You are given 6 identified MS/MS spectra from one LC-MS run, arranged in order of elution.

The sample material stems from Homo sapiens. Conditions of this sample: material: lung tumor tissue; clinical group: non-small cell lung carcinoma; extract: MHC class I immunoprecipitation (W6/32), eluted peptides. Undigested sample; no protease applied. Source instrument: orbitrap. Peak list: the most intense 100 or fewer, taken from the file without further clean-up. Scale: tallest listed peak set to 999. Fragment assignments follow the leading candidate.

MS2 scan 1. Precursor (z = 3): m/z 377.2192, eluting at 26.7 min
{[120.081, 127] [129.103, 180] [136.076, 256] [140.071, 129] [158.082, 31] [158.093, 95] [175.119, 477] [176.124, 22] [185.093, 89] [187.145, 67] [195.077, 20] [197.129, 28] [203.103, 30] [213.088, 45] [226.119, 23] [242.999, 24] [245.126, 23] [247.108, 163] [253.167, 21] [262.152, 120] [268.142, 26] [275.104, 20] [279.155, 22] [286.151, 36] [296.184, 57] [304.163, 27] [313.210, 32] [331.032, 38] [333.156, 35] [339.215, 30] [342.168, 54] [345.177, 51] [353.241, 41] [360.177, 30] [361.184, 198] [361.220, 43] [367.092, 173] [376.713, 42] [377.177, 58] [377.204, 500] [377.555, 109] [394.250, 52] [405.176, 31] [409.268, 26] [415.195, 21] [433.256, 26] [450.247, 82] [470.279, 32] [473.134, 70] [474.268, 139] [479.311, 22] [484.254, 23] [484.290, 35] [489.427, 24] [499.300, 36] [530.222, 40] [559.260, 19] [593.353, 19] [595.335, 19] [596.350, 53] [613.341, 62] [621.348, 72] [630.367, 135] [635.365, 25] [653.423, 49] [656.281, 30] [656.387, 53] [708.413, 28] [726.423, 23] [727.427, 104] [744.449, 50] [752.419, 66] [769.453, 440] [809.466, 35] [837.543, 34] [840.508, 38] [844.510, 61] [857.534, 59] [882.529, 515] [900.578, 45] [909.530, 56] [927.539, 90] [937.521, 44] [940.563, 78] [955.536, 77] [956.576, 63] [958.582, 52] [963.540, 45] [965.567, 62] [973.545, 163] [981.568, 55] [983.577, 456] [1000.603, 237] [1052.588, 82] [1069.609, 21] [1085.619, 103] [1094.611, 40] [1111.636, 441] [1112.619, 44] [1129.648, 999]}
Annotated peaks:
y1: 175.119
y2: 304.163
y3: 361.184
y4: 474.268
y5: 630.367
y8: 1000.603
b5: 656.387
b8: 955.536
y1-NH3: 158.093
y2-H2O: 286.151
y5-NH3: 613.341
y7-NH3: 882.529
y8-NH3: 983.577
b2-H2O: 213.088
b7-NH3: 809.466
b8-H2O: 937.521
a2: 203.103
a8: 927.539
parent: 1129.648
y1 isotope: 176.124
Interpretation: ETIRRLGER
Probability: 99%
Modifications: none; Monoisotopic mass: 1128.6364 Da; Precursor mass error: -0.5 ppm; Organism: Homo sapiens

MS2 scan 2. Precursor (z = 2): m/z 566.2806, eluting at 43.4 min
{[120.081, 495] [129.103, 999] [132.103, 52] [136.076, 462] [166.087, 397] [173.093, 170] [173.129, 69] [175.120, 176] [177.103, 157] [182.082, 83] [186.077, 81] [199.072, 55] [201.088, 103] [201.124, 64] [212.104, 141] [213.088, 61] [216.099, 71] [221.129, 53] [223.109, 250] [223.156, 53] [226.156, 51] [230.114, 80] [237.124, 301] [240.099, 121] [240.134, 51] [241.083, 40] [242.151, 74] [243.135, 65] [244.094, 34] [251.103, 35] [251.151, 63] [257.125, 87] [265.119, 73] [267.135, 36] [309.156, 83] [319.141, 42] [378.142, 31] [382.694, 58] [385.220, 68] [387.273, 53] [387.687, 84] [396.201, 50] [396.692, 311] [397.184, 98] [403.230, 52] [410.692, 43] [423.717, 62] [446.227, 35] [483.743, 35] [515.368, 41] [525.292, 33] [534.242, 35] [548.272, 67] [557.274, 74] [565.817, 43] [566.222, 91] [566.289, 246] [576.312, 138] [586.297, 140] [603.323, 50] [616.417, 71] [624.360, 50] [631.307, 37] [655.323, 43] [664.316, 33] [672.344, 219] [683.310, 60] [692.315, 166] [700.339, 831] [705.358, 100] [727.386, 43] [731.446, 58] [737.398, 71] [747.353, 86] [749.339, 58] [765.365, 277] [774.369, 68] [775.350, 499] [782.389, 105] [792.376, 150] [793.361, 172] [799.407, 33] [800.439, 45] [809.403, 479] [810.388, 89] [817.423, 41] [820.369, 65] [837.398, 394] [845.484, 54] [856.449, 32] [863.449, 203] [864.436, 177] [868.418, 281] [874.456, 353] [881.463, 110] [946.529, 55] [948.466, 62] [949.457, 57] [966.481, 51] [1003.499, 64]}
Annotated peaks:
y1: 166.087
y2: 223.109
y7: 737.398
y8: 874.456
y9: 1003.499
b7: 810.388
b9: 966.481
b9++: 483.743
y8-H2O: 856.449
b2-H2O: 240.099
b2-NH3: 241.083
b3-NH3: 378.142
b4-NH3: 534.242
b6-NH3: 692.315
b7-H2O: 792.376
b7-NH3: 793.361
b7-H2O++: 396.692
b7-NH3++: 397.184
b8-H2O++: 446.227
b9-H2O: 948.466
b9-NH3: 949.457
a2: 230.114
a7: 782.389
parent-H2O++: 557.274
Imm-F: 120.081
Interpretation: QEHRTGTVGF
Probability: 99%
Modifications: none; Monoisotopic mass: 1130.5469 Da; Precursor mass error: -0.2 ppm; Organism: Homo sapiens

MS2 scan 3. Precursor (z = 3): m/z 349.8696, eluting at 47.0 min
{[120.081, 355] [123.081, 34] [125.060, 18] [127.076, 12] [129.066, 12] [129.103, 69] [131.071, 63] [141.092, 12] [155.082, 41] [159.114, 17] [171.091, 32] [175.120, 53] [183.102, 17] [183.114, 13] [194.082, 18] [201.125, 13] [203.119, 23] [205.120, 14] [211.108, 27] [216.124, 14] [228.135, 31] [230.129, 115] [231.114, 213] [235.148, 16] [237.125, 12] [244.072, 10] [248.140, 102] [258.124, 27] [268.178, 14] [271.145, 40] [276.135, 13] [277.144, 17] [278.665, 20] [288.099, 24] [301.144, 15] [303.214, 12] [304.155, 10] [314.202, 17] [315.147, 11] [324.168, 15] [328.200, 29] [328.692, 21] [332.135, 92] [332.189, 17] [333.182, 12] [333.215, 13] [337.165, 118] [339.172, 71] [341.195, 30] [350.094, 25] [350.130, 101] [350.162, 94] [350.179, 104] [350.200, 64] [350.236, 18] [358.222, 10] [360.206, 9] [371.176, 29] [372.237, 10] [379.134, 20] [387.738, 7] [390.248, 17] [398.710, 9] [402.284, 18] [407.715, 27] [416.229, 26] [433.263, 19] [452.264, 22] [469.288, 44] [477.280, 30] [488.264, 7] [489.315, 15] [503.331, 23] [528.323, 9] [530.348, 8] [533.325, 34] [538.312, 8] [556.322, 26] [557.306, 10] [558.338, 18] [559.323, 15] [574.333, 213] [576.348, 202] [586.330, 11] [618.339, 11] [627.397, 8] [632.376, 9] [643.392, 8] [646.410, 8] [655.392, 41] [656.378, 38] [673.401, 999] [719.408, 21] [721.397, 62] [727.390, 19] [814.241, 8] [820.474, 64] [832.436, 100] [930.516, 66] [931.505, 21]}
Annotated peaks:
y2: 205.120
y3: 333.215
y4: 489.315
y5: 576.348
y6: 673.401
y7: 820.474
b2: 228.135
b8: 930.516
y5-H2O: 558.338
y5-NH3: 559.323
y6-H2O: 655.392
y6-NH3: 656.378
y6-H2O++: 328.200
y6-NH3++: 328.692
y8-NH3: 931.505
b2-NH3: 211.108
int QF-CO: 248.140
int QF: 276.135
int PSR: 341.195
int SRK: 372.237
int PSRK: 469.288
int FPSR: 488.264
int PSRKS: 556.322
Imm-F: 120.081
Interpretation: VQFPSRKSV
Probability: 99%
Modifications: none; Monoisotopic mass: 1046.5873 Da; Precursor mass error: -0.3 ppm; Organism: Homo sapiens

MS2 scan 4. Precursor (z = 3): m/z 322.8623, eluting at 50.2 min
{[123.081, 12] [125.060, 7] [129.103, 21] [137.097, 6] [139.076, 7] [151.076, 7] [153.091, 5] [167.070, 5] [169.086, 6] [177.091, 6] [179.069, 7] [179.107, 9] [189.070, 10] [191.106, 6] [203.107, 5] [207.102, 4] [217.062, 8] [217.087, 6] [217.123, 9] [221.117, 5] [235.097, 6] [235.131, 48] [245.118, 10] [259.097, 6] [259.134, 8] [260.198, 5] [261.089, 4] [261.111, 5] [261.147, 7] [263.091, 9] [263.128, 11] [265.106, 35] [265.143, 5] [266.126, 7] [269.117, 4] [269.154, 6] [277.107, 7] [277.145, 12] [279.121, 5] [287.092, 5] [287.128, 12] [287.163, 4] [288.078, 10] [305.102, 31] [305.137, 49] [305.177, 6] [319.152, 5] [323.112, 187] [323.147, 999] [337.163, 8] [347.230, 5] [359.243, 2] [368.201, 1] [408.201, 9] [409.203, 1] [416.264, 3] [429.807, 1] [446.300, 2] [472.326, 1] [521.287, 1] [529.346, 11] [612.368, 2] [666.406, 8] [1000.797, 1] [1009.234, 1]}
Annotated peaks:
y2: 260.198
y3: 347.230
y4: 446.300
b2: 266.126
b3: 337.163
b3++: 169.086
b4: 408.201
b5: 521.287
b5++: 261.147
b3-H2O: 319.152
b4 isotope: 409.203
Interpretation: HQAAIVSKI
Probability: 90%
Modifications: none; Monoisotopic mass: 965.5658 Da; Precursor mass error: -0.8 ppm; Organism: Homo sapiens

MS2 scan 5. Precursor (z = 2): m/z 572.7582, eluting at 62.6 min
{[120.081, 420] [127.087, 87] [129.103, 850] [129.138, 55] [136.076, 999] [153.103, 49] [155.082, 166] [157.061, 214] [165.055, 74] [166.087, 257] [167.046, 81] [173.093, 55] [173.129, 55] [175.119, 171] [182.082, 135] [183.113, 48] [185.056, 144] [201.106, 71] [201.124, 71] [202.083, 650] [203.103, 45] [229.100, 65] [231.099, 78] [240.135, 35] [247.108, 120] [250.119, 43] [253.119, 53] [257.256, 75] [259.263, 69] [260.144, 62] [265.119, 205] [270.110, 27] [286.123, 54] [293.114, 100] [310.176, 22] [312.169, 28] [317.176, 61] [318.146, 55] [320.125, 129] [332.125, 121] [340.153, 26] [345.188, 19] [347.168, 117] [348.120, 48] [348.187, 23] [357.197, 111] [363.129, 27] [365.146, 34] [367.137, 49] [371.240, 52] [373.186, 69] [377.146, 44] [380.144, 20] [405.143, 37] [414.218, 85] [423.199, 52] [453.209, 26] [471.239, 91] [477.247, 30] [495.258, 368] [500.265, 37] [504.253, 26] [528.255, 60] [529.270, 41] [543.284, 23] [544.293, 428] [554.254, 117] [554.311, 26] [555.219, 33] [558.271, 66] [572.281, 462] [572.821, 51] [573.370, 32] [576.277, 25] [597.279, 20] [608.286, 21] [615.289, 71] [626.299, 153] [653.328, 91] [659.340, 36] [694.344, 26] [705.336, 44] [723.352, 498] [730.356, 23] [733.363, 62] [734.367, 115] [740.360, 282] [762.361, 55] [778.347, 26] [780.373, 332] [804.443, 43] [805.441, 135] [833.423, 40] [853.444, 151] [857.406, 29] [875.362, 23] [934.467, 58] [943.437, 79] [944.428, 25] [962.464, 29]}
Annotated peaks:
y1: 166.087
y2: 253.119
y5: 495.258
y6: 626.299
y7: 723.352
y8: 780.373
y9: 943.437
b2: 202.083
b3: 365.146
y5-H2O: 477.247
y6-H2O: 608.286
y7-H2O: 705.336
y8-H2O: 762.361
b2-NH3: 185.056
b3-NH3: 348.120
b4-NH3: 405.143
int GPM: 286.123
int YGP: 318.146
int PMK: 357.197
int GPMK: 414.218
int PMKGG: 471.239
int PMKGGS: 558.271
Imm-F: 120.081
Imm-Y: 136.076
Interpretation: SNYGPMKGGSF
Probability: 99%
Modifications: none; Monoisotopic mass: 1143.5019 Da; Precursor mass error: -0.0 ppm; Organism: Homo sapiens

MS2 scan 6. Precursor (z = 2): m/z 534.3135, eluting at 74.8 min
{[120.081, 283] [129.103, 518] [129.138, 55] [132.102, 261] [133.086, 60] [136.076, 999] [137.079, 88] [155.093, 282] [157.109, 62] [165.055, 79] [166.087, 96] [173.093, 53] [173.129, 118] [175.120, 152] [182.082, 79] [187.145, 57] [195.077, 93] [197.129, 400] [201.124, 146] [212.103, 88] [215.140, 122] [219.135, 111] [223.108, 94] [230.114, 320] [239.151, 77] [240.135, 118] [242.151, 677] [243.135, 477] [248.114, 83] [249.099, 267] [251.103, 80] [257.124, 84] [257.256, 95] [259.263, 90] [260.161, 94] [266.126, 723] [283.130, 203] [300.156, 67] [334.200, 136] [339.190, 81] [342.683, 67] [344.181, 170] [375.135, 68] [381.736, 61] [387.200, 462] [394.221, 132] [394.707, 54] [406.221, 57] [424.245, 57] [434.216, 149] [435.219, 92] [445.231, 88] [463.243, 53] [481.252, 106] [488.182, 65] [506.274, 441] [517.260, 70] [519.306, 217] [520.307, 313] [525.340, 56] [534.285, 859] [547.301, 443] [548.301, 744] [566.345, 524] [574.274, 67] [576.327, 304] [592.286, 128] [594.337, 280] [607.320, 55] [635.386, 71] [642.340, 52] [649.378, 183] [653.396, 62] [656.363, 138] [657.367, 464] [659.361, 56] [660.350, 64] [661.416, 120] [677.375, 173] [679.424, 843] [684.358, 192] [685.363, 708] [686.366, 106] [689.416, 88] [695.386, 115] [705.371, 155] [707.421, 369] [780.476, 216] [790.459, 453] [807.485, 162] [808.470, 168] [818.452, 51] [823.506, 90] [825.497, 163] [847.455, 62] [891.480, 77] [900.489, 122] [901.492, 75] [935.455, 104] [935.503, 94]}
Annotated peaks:
y1: 132.102
y2: 260.161
b2: 266.126
b3: 394.221
b4: 481.252
b5: 594.337
b6: 707.421
b7: 808.470
y2-H2O: 242.151
y2-NH3: 243.135
y3-NH3: 344.181
b2-H2O: 248.114
b2-NH3: 249.099
b4-H2O: 463.243
b5-H2O: 576.327
b6-H2O: 689.416
b7-H2O: 790.459
a5: 566.345
a6: 679.424
a7: 780.476
Interpretation: HQKSILTQI
Probability: 99%
Modifications: none; Monoisotopic mass: 1066.6135 Da; Precursor mass error: -1.0 ppm; Organism: Homo sapiens